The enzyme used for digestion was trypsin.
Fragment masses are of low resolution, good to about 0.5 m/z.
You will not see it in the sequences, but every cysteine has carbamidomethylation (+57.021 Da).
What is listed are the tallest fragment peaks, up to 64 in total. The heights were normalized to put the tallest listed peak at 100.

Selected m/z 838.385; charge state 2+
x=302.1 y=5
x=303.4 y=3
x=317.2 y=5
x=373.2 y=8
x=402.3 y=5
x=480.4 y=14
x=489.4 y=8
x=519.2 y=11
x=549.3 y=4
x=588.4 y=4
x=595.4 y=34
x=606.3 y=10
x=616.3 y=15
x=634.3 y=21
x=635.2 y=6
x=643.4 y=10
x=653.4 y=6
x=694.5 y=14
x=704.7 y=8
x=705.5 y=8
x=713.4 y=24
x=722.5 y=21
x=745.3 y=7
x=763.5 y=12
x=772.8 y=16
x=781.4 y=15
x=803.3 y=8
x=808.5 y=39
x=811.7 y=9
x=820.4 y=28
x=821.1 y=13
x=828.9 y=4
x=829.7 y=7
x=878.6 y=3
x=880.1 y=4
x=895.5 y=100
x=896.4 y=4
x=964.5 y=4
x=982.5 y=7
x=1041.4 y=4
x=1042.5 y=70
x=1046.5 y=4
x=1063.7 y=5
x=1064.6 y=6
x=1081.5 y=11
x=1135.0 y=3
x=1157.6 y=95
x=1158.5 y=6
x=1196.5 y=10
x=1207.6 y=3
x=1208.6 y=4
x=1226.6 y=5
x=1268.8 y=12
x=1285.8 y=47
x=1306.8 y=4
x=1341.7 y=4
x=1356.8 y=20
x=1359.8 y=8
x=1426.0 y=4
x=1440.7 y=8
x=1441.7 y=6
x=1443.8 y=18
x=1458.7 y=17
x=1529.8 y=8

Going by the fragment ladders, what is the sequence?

The neutral mass calculated from the precursor m/z 838.385 and charge 2+ is 1674.755 Da.

From a start of water plus a proton (19.018), the y ions read from the C-terminal end:
y(n) 317.2: +298.2 = a gap, left open
y(n) 480.4: +163.2 = Y
y(n) 595.4: +115.0 = D
y(n) 694.5: +99.1 = V
y(n) 808.5: +114.0 = N
y(n) 895.5: +87.0 = S
y(n) 1042.5: +147.0 = F
y(n) 1157.6: +115.1 = D
y(n) 1285.8: +128.2 = K/Q
y(n) 1356.8: +71.0 = A
y(n) 1443.8: +87.0 = S
Intact peptide (MH+) less the final y ion: 232.0 = a gap that fits M + T (order open)

From the N-terminus, the b series, with one proton (1.007) as its origin:
b(n) 519.2: +518.2 = a gap, left open
b(n) 634.3: +115.1 = D
b(n) 781.4: +147.1 = F
b(n) 982.5: +201.1 = a gap that fits N + S (order open)
b(n) 1081.5: +99.0 = V
b(n) 1196.5: +115.0 = D
b(n) 1458.7: +262.2 = a gap that fits D + F, or D + M(+15.99), or M + M, or V + Y (order open)
b(n) 1529.8: +71.1 = A
Last b ion to MH+ minus water: 128.0 = K/Q

The complement of y 317.2 lies 99.1 from b 1458.7: V

That gives {232.0}SA(K/Q)DFSNVDYVA(K/Q); these steps do not settle the rest.

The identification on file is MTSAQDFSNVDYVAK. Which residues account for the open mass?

MT weighs 232.088, for the gap of 232.0.
Calculated mass 1674.756 Da; observed 1674.755 Da.

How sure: 99%
What each peak is: [(302.1, "b3-H2O"), (317.2, "y3"), (373.2, "b4-H2O"), (480.4, "y4"), (519.2, "b5"), (595.4, "y5"), (606.3, "a6"), (616.3, "b6-H2O"), (634.3, "b6"), (635.2, "b6 isotope"), (643.4, "y11++"), (694.5, "y6"), (713.4, "y13-H2O++"), (722.5, "y13++"), (781.4, "b7"), (808.5, "y7"), (829.7, "prec-H2O++"), (878.6, "y8-NH3"), (895.5, "y8"), (896.4, "y8 isotope"), (964.5, "b9-H2O"), (982.5, "b9"), (1042.5, "y9"), (1064.6, "b10-NH3"), (1081.5, "b10"), (1157.6, "y10"), (1158.5, "y10 isotope"), (1196.5, "b11"), (1285.8, "y11"), (1341.7, "b12-H2O"), (1356.8, "y12"), (1440.7, "b13-H2O"), (1443.8, "y13"), (1458.7, "b13"), (1529.8, "b14")]